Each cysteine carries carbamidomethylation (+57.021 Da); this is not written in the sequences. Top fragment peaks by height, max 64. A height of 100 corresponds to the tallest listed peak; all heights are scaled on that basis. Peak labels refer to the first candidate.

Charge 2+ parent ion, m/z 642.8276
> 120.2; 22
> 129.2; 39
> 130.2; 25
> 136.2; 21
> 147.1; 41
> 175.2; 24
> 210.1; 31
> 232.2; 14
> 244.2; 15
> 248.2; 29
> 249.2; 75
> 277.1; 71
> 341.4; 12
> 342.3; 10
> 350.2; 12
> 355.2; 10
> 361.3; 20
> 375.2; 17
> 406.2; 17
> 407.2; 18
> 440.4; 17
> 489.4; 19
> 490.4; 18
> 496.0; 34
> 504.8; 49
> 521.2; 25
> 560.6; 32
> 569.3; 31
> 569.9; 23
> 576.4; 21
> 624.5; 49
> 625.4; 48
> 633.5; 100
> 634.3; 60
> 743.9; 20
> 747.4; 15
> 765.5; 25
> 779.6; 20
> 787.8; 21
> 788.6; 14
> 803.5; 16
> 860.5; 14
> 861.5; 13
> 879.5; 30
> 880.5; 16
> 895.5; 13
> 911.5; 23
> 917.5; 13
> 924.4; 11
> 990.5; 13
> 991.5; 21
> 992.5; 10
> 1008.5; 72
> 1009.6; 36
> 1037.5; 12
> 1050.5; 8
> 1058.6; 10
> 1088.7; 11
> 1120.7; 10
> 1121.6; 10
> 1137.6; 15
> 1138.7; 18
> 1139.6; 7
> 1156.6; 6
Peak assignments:
y1: 147.1
y2: 248.2
y3: 361.3
y6: 765.5
y7: 879.5
y7²⁺: 440.4
y8: 1008.5
y8²⁺: 504.8
y9: 1137.6
y9²⁺: 569.3
b2: 277.1
b3: 406.2
b7: 924.4
b8: 1037.5
b9: 1138.7
y1-H2O: 129.2
y6-H2O: 747.4
y8-NH3: 991.5
a2: 249.2
parent-H2O²⁺: 633.5
y7 isotope: 880.5
y8-NH3 isotope: 992.5
y8 isotope: 1009.6
b9 isotope: 1139.6
First choice: FEENFKELTK
Confidence: 99%
Modifications: none
Backbone bonds with an ion: 7 of 9
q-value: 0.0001
Observed mass: 1283.641 Da
Order not shown by the fragments: F5-E7

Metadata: Sample species: Arabidopsis thaliana. Sample conditions: material: seedlings; time: 10 days old. Enzyme used for proteolysis: trypsin. Measurements were performed with Orbitrap Fusion as the instrument. Fragments were measured at unit resolution, so match them within 0.5 m/z.